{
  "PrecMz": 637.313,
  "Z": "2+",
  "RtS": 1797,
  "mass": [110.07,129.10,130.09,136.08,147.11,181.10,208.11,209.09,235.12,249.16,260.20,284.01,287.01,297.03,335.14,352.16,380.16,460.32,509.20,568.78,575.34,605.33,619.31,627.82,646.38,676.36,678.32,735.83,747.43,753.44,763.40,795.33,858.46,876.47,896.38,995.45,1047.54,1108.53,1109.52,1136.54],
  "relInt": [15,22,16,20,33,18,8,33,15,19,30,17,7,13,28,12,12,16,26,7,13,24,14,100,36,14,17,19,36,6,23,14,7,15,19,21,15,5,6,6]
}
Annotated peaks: 147.11 -> y1 +K, 260.20 -> y2 +L, 460.32 -> y4 +TV, 575.34 -> y5 +D, 646.38 -> y6 +A, 747.43 -> y7 +T, 876.47 -> y8 +E, 1047.54 -> y10 +GN, 129.10 -> y1-H2O, 130.09 -> y1-NH3, 858.46 -> y8-H2O, 208.11 -> b2-H2O, 209.09 -> b2-NH3, 380.16 -> b4-NH3, 509.20 -> b5-NH3, 795.33 -> b8-H2O, 896.38 -> b9-H2O, 995.45 -> b10-H2O, 1108.53 -> b11-H2O, 1109.52 -> b11-NH3, 627.82 -> precursor-H2O^2
Best candidate: QPGNETADTVLK via the M+1 peak, fairly confident
Modified residues: none | Theoretical neutral mass: 1271.6357 Da | Share of listed intensity explained: 62% | Backbone bonds with an ion: 8 of 11 | Protein: Prefoldin subunit 3 (VBP1, P61758) | Residues: 40-51 | Precursor neutral mass: 1272.611 Da (M+1 peak) | Order not fixed by the main ion series: Q1-P2, G3-N4, T9-V10

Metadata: organism=Homo sapiens. The digest was prepared with trypsin. Fragmentation type: HCD.